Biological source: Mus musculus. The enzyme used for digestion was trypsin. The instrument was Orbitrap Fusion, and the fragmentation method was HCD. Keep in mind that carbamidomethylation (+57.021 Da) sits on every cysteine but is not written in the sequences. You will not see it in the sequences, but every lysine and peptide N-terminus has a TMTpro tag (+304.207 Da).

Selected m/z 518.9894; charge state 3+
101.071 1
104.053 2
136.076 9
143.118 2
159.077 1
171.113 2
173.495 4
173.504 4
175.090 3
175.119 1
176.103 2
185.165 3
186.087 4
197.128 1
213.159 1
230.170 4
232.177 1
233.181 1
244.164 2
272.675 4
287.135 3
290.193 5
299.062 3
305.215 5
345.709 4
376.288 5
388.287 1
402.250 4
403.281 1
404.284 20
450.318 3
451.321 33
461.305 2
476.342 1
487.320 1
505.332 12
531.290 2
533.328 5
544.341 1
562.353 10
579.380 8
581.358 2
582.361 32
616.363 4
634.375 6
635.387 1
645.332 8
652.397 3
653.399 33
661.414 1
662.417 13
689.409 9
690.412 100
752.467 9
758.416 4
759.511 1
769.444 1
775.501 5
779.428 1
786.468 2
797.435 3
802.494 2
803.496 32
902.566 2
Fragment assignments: 451.321 = y1; 582.361 = y2; 653.399 = y3; 752.467 = y4; 404.284 = b1; 505.332 = b2; 562.353 = b3; 690.412 = b4; 803.496 = b5; 902.566 = b6; 635.387 = y3-H2O; 487.320 = b2-H2O; 544.341 = b3-H2O; 786.468 = b5-NH3; 376.288 = a1; 662.417 = a4; 775.501 = a5; 143.118 = int(VA-CO); 159.077 = int(TG); 171.113 = int(VA); 185.165 = int(IV-CO); 186.087 = int(GQ); 213.159 = int(IV); 287.135 = int(TGQ); 101.071 = immonium Q; 104.053 = immonium M; 305.215 = cleaved tag
Putative peptide: VTGQIVAMK (confidence 99%)
Elemental formula: C57[13C]14H125N13[15N]4O18S | Mass error: +0.2 ppm | Explained intensity: 74% | Observed mass: 1553.946 Da